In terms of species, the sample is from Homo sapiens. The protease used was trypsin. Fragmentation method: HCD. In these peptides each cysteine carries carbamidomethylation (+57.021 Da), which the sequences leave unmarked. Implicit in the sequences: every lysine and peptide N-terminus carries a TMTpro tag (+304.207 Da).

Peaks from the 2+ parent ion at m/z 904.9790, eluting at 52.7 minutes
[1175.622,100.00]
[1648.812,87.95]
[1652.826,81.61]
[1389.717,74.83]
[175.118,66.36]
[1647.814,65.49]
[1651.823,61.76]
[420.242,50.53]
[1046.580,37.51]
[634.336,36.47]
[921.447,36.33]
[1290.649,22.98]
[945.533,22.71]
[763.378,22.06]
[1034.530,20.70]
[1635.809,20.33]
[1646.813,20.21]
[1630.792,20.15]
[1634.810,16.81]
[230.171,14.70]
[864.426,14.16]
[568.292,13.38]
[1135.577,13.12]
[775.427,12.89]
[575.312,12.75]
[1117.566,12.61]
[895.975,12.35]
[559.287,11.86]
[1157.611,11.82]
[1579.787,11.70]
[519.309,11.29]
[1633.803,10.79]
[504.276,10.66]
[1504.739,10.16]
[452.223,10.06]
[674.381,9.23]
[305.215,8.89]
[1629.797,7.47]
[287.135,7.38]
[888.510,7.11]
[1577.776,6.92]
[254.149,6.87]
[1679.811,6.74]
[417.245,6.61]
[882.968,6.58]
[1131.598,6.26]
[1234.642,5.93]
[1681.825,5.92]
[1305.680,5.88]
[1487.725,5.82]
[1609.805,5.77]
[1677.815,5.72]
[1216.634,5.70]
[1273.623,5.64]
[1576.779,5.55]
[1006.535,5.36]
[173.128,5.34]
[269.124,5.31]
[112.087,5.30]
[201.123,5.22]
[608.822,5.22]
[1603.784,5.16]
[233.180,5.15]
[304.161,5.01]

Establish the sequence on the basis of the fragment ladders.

A neutral mass of 1807.943 Da follows from the precursor at m/z 904.9790 with charge 2+.

y series | from C-terminus | start H2O + H+ (19.018):
y1 175.118: +156.100 = R
y2 304.161: +129.043 = E
y3 417.245: +113.084 = L/I
y4 504.276: +87.031 = S
y5 575.312: +71.036 = A
y6 674.381: +99.069 = V
y7 775.427: +101.046 = T
y8 888.510: +113.083 = L/I
y9 945.533: +57.023 = G
y10 1046.580: +101.047 = T
y11 1175.622: +129.042 = E
y12 1290.649: +115.027 = D
y13 1389.717: +99.068 = V
How far from the last y ion to MH+? 419.23 = D with the terminal +304.21

Starting from a proton (1.007), the b series reads from the N-terminus:
b1 420.242: +419.235 = D with the terminal +304.21
b2 519.309: +99.067 = V
b3 634.336: +115.027 = D
b4 763.378: +129.042 = E
b5 864.426: +101.048 = T
b6 921.447: +57.021 = G
b7 1034.530: +113.083 = L/I
b8 1135.577: +101.047 = T
b9 1234.642: +99.065 = V
b10 1305.680: +71.038 = A

The peptide in the match is DVDETGITVASLER, at 1807.949 Da by calculation. Caveat: nothing in these steps tells L from I.

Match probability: 99%
Annotated peaks: y11 = 1175.622, y13 = 1389.717, y1 = 175.118, b1 = 420.242, y10 = 1046.580, b3 = 634.336, b6 = 921.447, y12 = 1290.649, y9 = 945.533, b4 = 763.378, b7 = 1034.530, b5 = 864.426, b8 = 1135.577, y7 = 775.427, y5 = 575.312, b8-H2O = 1117.566, precursor-H2O²⁺ = 895.975, y11-H2O = 1157.611, b2 = 519.309, y4 = 504.276, y6 = 674.381, tag ion = 305.215, y2-NH3 = 287.135, y8 = 888.510, y3 = 417.245, b9 = 1234.642, b10 = 1305.680, b9-H2O = 1216.634, y12-NH3 = 1273.623, a7 = 1006.535, int. TV-CO = 173.128, imm(R-NH3) = 112.087, int. TV = 201.123, y2 = 304.161